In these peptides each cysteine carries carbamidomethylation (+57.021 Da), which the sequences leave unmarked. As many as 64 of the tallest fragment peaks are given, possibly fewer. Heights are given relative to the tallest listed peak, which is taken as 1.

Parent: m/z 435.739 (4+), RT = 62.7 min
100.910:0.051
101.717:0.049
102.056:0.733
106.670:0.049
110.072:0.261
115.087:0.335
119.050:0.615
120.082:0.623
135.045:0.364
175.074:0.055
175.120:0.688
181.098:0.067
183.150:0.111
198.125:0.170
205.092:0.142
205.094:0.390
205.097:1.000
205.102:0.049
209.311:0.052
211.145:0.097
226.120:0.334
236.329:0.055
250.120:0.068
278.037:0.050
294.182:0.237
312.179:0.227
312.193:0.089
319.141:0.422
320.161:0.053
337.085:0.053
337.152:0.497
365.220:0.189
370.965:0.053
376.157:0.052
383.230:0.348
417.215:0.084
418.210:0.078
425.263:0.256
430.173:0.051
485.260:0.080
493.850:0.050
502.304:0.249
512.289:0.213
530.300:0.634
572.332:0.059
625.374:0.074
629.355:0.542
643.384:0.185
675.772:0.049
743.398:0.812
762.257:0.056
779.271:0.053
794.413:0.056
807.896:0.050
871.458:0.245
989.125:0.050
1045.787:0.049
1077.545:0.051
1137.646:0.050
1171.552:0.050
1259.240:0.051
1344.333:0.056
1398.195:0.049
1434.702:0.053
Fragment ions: y1 +R (175.120); y2 +H (312.179); y3 +L (425.263); y4 +F (572.332); y5 +G (629.355); y6 +N (743.398); y7 +Q (871.458); b2 +PL (211.145); b3 +T (312.193); b4 +A (383.230); b5 +F (530.300); b6 +L (643.384); b3-H2O (294.182); b4-H2O (365.220); b5-H2O (512.289); b6-H2O (625.374); a2 (183.150); a5 (502.304); PQ-CO internal (198.125); GF internal (205.097); PQ internal (226.120); NGF internal (319.141); TAF internal (320.161); imm. E (102.056); imm. H (110.072); imm. F (120.082)
Plausible peptides:
1. PLTAFLEPQNGFLHR, probability 0.99
PTMs: none; Chemical formula: C81H122N22O21; Bonds covered: 12 of 14; Protein match: Ras-responsive element-binding protein 1 (RREB1, Q92766); Residues: 858-872; Stretches of unproven order: P1-L2, E7-P8

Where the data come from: This sample is of Homo sapiens origin. Sample details: strain: U2OS; material: cells; method: Q Exactive HF; fraction: F3. Enzyme: trypsin. Ions fragmented via HCD.